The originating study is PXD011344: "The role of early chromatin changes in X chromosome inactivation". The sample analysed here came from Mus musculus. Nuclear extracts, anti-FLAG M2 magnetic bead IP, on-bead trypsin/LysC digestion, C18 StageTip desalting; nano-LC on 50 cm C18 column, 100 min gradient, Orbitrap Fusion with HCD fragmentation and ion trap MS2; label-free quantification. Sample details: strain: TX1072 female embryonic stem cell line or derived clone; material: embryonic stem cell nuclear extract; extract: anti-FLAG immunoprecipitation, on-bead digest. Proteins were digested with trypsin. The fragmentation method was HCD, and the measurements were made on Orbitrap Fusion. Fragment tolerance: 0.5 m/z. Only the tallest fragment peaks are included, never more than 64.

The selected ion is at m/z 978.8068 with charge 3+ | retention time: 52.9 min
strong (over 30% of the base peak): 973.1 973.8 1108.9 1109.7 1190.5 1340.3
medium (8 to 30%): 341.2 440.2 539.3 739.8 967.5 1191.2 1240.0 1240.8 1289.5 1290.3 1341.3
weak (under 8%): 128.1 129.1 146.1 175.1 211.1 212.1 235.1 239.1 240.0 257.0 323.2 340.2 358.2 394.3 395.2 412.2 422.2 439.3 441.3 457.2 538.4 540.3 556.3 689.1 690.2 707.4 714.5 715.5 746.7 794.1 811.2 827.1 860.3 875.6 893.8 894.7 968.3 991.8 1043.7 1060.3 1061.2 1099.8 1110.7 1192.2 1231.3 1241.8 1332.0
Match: QQTVVYPHMTEEDRYEVDQLQGLR
Probability correct: 0.99
Lower-ranked matches: n/a
Chemical formula: C126H196N36O43S; Calculated monoisotopic mass: 2933.3978 Da; Error: +0.3 ppm; Protein: Protein ITPRID2 (Itprid2, Q922B9); Position in protein: 981-1004; Taxon: Mus musculus; Neutral mass: 2933.399 Da; Order not shown by the fragments: M9-T10, R14-D18, Q19-L23
Assignments: y1 = 175.1 | b2-18 = 239.1 | b2 = 257.0 | b3-18 = 340.2 | b3-17 = 341.2 | b3 = 358.2 | b4-18 = 439.3 | b4-17 = 440.2 | b4-17 iso1 = 441.3 | b4 = 457.2 | b5-18 = 538.4 | b5-17 = 539.3 | b5-17 iso1 = 540.3 | b5 = 556.3 | y11^2+ = 689.1 | y6 = 714.5 | y18^3+ = 739.8 | y12^2+ = 746.7 | y14^2+ = 875.6 | prec-18^3+ = 973.1 | y16^2+ = 991.8 | y17^2+ = 1060.3 | y18^2+ = 1108.9 | y19^2+ = 1190.5 | y20^2+ = 1240.0 | y21^2+ = 1289.5